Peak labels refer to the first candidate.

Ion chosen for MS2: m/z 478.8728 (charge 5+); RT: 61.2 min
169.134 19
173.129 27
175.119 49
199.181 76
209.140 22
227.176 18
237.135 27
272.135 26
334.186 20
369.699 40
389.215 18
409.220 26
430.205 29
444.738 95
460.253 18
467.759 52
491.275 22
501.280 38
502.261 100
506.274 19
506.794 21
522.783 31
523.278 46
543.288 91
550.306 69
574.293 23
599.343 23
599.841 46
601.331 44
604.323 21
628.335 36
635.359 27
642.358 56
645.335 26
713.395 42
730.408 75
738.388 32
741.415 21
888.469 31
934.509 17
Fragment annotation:
502.261  y_4
444.738  b_9++
199.181  int. LL-CO
467.759  y_8++
175.119  y_1
523.278  y_9-NH3++
601.331  y_5
369.699  y_6++
501.280  b_10++
738.388  y_6
522.783  y_9-H2O++
888.469  b_9
173.129  a_2
237.135  int. HV
409.220  b_8++
599.343  b_12-H2O++
209.140  int. HV-CO
334.186  int. PVH
227.176  int. LL
934.509  y_8
Peptide call: SIHVAHTAALLTLQPVHVPTER
How sure: fairly confident
Theoretical neutral mass: 2389.3230 Da | Error: +1.9 ppm | Explained intensity: 54% | Bonds covered: 8 of 21 | Taxon: Myxococcus xanthus

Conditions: The biological source of the sample is Myxococcus xanthus DK 1622. The sample: strain: DK1622 derivative. Peptides were generated by digestion with trypsin. Acquired on Q Exactive.